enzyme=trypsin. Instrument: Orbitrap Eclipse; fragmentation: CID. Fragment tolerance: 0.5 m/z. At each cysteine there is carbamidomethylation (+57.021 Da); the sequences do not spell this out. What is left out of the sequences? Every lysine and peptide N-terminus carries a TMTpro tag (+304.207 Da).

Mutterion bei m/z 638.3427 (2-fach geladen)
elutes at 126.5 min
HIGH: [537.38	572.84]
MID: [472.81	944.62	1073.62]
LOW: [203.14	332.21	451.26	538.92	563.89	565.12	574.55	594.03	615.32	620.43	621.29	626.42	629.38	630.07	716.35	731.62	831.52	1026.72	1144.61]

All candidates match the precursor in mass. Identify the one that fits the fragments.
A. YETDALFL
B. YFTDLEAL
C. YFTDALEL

Answer: B

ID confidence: high, 99%
Assigned peaks: 203.14: y2, 332.21: y3, 615.32: b2, 629.38: p-H2O++, 831.52: b4, 944.62: b5, 1073.62: b6, 1144.61: b7